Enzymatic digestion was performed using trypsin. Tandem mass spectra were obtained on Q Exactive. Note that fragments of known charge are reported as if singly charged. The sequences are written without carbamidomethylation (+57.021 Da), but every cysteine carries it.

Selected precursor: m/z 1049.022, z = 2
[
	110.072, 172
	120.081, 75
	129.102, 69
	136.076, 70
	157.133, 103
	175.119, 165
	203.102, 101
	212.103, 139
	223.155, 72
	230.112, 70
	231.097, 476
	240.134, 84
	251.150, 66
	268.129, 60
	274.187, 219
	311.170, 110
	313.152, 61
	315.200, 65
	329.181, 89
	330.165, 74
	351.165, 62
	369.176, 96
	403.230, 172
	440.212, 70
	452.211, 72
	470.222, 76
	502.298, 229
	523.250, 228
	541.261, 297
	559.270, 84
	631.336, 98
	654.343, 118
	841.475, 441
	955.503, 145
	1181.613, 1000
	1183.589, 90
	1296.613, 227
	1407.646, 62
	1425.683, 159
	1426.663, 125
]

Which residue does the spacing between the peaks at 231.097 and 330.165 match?
For a gap of 99.068, the match is valine (V), with residue mass 99.068.

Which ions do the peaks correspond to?
y(1) +R at 175.119, y(2) +V at 274.187, y(3) +E at 403.230, y(4) +V at 502.298, y(5) +E at 631.336, y(7) +PL at 841.475, y(10) +PEN at 1181.613, y(12) +ED at 1425.683, b(2) +TE at 231.097, b(3) +V at 330.165, b(6) +GTA at 559.270, b(4)-H2O at 369.176, b(5)-H2O at 470.222, b(6)-H2O at 541.261, b(7)-H2O at 654.343, a(2) at 203.102, internal NP at 212.103, internal GTA at 230.112, internal VGTA at 329.181

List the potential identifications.
* TEVGTAIEDPENPLEVEVR: 99%

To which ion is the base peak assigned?
m/z 1181.613: y(10), the last 10 residues (PENPLEVEVR), charge 1+.

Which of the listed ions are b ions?
b2, b3 and b6.